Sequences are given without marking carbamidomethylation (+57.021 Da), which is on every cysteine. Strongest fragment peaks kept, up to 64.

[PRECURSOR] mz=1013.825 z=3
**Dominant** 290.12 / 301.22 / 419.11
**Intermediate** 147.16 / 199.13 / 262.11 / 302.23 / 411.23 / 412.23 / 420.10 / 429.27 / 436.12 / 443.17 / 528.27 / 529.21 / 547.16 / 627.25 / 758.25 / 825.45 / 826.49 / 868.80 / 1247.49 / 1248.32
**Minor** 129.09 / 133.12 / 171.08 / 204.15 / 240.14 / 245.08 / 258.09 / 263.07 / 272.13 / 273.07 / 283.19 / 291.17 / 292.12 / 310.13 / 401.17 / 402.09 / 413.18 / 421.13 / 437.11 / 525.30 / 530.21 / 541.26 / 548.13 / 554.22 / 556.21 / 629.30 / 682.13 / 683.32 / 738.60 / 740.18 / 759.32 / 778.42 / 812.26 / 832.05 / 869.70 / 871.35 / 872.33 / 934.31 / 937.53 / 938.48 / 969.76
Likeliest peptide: CEEQPTEDIAMIEQPSKDIPVTVQPGK (prob. 0.99)
Mods: only the fixed ones
Formula: C129H211N33O47S2
Explained intensity: 65%
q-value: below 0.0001
Neutral mass: 3038.453 Da
Order taken from the database: C1-E2, P5-I9, M11-I12, E13-Q14, P15-D18, P20-V21
Labelled peaks: y1-H2O (129.09) | a1 (133.12) | y1 (147.16) | y2 (204.15) | a2 (262.11) | b2-H2O (272.13) | y3-H2O (283.19) | b2 (290.12) | y3 (301.22) | b3-H2O (401.17) | y4-H2O (411.23) | y4-NH3 (412.23) | b3 (419.11) | b3 iso1 (420.10) | y4 (429.27) | y5 (528.27) | b4-H2O (529.21) | b4 (547.16) | b4 iso1 (548.13) | b5-NH3 (627.25) | y6 (629.30) | y13^2 (683.32) | y14-H2O^2 (738.60) | y15^2 (812.26) | y8 (825.45) | y8 iso1 (826.49) | y23^3 (832.05) | y17^2 (934.31) | y9 (938.48) | y18^2 (969.76) | y23^2 (1247.49)

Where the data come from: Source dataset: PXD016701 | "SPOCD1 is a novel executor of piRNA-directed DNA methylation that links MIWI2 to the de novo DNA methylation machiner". Taxonomy: Mus musculus. Sample details: material: foetal testis; time: embryonic day 16.5; genotype: wild type; treatment: benzonase; extract: anti-HA immunoprecipitation. Digestion enzyme: trypsin. Instrument: Orbitrap Fusion Lumos, HCD. Fragment tolerance: 0.5 m/z.